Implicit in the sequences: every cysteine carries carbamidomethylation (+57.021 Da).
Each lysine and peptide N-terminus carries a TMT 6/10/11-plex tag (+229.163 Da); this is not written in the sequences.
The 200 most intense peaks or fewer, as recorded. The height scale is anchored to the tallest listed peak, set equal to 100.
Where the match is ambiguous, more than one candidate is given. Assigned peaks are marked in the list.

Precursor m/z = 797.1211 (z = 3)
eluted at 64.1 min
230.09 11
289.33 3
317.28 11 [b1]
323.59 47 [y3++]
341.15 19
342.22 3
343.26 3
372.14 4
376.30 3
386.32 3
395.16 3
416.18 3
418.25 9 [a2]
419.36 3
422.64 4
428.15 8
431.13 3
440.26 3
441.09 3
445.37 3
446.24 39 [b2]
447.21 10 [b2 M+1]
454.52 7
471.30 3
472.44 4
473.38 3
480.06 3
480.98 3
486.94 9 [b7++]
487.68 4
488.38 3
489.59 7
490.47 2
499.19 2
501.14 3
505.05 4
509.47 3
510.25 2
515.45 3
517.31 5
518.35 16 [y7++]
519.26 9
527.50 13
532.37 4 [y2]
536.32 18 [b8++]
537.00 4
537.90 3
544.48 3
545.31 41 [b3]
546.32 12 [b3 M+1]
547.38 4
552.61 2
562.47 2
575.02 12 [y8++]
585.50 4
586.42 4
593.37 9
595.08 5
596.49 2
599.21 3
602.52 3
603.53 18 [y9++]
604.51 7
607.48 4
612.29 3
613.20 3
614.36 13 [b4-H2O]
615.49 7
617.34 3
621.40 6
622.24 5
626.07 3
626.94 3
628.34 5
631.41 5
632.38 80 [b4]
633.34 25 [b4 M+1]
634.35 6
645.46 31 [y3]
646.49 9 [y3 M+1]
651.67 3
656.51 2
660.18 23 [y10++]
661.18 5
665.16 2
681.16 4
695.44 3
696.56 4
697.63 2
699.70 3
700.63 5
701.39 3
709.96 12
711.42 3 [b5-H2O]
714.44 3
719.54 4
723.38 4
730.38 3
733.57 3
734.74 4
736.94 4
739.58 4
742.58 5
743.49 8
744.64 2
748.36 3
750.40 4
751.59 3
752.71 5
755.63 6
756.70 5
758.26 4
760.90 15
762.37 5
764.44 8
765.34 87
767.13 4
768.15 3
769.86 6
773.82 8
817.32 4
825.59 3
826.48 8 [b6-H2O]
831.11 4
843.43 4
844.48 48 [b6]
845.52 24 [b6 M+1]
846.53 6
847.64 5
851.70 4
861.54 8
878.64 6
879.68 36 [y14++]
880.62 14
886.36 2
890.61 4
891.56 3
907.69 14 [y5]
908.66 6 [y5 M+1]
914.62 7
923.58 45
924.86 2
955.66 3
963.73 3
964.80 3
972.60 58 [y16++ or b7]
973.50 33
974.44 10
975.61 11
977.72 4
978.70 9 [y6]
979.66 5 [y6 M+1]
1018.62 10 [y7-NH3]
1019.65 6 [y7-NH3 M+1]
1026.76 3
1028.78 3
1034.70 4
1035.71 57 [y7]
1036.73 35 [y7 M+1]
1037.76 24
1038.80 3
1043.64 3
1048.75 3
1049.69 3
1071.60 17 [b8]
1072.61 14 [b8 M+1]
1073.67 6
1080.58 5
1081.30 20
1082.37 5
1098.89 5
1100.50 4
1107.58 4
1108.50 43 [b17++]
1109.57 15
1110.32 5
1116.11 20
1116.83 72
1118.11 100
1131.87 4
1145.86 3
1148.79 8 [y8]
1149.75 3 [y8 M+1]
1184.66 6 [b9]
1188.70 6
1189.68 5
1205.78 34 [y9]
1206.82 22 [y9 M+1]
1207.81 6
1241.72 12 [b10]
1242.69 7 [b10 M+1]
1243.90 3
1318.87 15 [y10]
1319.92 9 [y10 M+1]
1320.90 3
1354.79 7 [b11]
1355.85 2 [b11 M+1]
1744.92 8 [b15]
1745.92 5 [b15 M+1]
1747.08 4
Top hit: SEVSPDQVLGIGAFDLKR
Confidence: high, 99%
Modified residues: only the fixed ones
Chemical formula: C101[13C]8H179N25[15N]2O32
Calculated monoisotopic mass: 2388.3419 Da
Explained intensity: 47%
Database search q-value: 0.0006
Measured neutral mass: 2388.341 Da
Residues the ladder does not order: P5-D6, F14-D15

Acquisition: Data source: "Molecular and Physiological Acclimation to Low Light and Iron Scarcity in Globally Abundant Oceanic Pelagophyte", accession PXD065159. In terms of species, the sample is from Pelagomonas calceolata. The digesting enzyme was trypsin. Fragmentation was carried out by CID, with LTQ Orbitrap Velos as the instrument. Low-resolution MS/MS; allow 0.5 m/z on fragment masses.